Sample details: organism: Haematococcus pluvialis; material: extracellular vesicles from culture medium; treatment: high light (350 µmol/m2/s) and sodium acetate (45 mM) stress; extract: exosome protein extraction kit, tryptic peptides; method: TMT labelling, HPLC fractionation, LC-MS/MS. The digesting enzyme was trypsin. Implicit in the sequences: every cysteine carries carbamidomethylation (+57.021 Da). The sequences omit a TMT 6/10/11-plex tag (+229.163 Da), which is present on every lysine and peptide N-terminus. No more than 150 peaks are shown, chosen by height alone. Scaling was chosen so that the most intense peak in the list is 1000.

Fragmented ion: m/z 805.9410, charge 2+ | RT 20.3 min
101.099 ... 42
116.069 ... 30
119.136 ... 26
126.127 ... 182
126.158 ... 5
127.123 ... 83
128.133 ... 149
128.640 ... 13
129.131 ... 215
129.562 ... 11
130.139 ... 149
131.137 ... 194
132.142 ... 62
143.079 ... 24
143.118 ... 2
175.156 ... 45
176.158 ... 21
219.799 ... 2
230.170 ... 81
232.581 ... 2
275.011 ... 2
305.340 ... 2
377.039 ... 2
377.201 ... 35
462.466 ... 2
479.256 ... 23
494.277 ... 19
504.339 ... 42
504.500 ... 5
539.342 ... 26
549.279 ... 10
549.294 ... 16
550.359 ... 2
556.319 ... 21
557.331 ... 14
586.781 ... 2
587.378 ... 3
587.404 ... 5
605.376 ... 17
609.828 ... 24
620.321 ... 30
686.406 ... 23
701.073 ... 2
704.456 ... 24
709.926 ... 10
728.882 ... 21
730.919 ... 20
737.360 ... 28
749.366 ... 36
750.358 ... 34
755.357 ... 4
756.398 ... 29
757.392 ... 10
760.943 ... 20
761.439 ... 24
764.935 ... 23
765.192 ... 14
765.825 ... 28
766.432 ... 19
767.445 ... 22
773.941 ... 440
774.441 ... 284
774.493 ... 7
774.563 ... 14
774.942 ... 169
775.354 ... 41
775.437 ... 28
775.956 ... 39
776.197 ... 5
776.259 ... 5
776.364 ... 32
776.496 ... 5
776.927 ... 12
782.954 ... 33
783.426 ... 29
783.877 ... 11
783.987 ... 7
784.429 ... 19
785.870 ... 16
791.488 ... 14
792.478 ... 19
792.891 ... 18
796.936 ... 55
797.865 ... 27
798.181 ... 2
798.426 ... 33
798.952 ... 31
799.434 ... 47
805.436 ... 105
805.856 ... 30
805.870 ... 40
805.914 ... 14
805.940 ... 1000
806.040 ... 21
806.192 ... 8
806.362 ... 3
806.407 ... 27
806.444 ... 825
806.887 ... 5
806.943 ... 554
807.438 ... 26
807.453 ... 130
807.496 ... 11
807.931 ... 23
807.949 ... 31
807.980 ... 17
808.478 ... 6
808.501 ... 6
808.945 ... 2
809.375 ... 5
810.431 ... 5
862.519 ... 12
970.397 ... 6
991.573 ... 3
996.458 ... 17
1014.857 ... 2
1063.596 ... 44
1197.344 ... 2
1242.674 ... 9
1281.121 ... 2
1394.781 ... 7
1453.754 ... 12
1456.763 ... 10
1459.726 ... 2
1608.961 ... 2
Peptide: M[+15.9949]TAAEASVTQK 90%
Mods: oxidation on M1
Mass error: -4.7 ppm
Explained intensity: 50%
Backbone bonds with an ion: 8 of 10
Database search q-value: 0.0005
Protein: Peptidyl-prolyl cis-trans isomerase (HaLaN_18080, A0A699ZR44)
Protein positions: 1-11
Measured neutral mass: 1609.867 Da
Stretches of unproven order: T2-A3, Q10-K11
Fragment ions: 805.940 parent^2+, 773.941 parent-CH4SO^2+, 774.441 parent-CH4SO^2+ isotope, 129.131 reporter ion, 131.137 reporter ion, 126.127 reporter ion, 774.942 parent-CH4SO^2+ 2nd isotope, 128.133 reporter ion, 130.139 reporter ion, 127.123 reporter ion, 230.170 whole tag, 796.936 parent-H2O^2+, 504.339 y2, 749.366 b5, 377.201 b1, 620.321 b4, 775.437 parent-CH4SO^2+ 3rd isotope, 704.456 y4, 605.376 y3, 549.294 b3, 791.488 y5, 862.519 y6, 587.378 y3-H2O, 991.573 y7